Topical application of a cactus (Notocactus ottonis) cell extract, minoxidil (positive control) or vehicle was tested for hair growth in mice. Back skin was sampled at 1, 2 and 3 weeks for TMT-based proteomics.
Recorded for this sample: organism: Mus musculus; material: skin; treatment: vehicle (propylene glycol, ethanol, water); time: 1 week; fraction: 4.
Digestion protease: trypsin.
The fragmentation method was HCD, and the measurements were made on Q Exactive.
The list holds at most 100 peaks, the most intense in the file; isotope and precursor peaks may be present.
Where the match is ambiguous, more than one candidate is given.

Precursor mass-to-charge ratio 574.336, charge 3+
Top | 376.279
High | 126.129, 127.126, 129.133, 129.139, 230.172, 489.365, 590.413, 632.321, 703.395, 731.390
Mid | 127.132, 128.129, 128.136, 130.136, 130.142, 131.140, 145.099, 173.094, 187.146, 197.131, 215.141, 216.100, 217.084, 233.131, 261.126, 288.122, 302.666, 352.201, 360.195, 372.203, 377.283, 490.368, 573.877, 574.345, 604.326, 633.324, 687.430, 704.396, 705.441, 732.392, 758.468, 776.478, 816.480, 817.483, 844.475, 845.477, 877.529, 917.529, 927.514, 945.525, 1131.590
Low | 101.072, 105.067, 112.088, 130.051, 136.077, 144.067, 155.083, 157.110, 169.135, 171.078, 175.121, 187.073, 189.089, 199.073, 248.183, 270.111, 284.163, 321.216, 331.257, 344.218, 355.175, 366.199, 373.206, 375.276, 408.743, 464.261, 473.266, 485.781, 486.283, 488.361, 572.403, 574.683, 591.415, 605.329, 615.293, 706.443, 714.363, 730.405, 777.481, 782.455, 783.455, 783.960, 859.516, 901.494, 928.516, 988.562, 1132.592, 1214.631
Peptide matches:
- SQRPYVLTADTLK[+229.1629] [99%]
Chemical formula: C74[13C]4H130N19[15N]O23 | Calculated mass: 1719.9722 Da | Explained intensity: 91% | Bonds covered: 10 of 12 | Protein: Collagen alpha-3(VI) chain (Col6a3, E9PWQ3) | Residues: 1916-1928 | Order not fixed by the main ion series: S1-Q2, P4-Y5
Assigned peaks:
y(1) 376.279
y(2) 489.365
y(3) 590.413
y(4) 705.441
y(5) 776.478
y(6) 877.529
b(2) 216.100
b(3) 372.203
b(5) 632.321
b(6) 731.390
b(6)++ 366.199
b(7) 844.475
b(8) 945.525
b(8)++ 473.266
b(10) 1131.590
y(3)-H2O 572.403
y(4)-H2O 687.430
y(4)-H2O++ 344.218
y(5)-H2O 758.468
y(6)-H2O 859.516
b(2)-NH3 199.073
b(3)-NH3 355.175
b(5)-NH3 615.293
b(6)-NH3 714.363
b(8)-H2O 927.514
b(8)-H2O++ 464.261
b(11)-H2O 1214.631
a(5) 604.326
a(6) 703.395
a(7) 816.480
a(8) 917.529
internal-TA-CO 145.099
internal-TA-H2O 155.083
internal-TA 173.094
internal-AD 187.073
internal-LT-CO 187.146
internal-DT-CO 189.089
internal-LT-H2O 197.131
internal-LT 215.141
internal-DT 217.084
internal-PY-CO 233.131
internal-PY 261.126
internal-TAD-H2O 270.111
internal-TAD 288.122
internal-PYV 360.195
imm. Q 101.072
imm. R-NH3 112.088
imm. Y 136.077
tag ion 230.172
tag reporter 126.129
tag reporter 127.126
tag reporter 127.132
tag reporter 128.129
tag reporter 128.136
tag reporter 129.133
tag reporter 129.139
tag reporter 130.136
tag reporter 130.142
tag reporter 131.140
b(3) isotope 373.206
y(1) isotope 377.283
y(2) isotope 490.368
y(3) isotope 591.415
a(5) isotope 605.329
b(5) isotope 633.324
a(6) isotope 704.396
y(4) isotope 706.443
b(6) isotope 732.392
y(5) isotope 777.481
a(7) isotope 817.483
b(7) isotope 845.477
b(8)-H2O isotope 928.516
b(10) isotope 1132.592